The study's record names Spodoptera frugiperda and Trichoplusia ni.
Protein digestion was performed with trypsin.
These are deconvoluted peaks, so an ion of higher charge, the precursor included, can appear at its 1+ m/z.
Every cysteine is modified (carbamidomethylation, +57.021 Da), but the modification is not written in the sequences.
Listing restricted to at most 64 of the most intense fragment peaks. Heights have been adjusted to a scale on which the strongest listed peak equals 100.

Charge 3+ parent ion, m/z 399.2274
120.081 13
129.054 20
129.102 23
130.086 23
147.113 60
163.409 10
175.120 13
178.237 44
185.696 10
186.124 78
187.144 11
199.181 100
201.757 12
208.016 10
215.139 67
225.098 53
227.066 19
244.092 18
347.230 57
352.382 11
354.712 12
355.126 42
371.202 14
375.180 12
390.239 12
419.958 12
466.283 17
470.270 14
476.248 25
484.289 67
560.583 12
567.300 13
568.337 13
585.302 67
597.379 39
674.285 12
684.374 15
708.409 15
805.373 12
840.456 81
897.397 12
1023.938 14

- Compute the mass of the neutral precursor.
  Multiplying (m/z − 1.00728) by 3 gives a neutral mass of 1194.660 Da.

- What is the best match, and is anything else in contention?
  LLEDQIHSLK
Reliability: firm, 99%

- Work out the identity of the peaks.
  a2 at 199.181, y7 at 840.456, y4 at 484.289, y1 at 147.113, y3 at 347.230, internal-HS at 225.098, y5 at 597.379, y8-H2O^2 at 476.248, y1-NH3 at 130.086, y1-H2O at 129.102, internal-DQ at 244.092, y4-H2O at 466.283, y6-NH3 at 708.409, y6-NH3^2 at 354.712

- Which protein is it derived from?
  Uncharacterized protein LOC113503151 (LOC113503151, A0A7E5WKX5, Trichoplusia ni), residues 882 to 891.

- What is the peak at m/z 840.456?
  The m/z 840.456 peak is y7, meaning the last 7 residues (DQIHSLK), charge 1+.

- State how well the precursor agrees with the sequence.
  The mass error is -0.4 ppm, as the calculated m/z is 399.2276.

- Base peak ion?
  Ion a2 is the peak at m/z 199.181: the first 2 residues (LL), charge 1+, minus CO.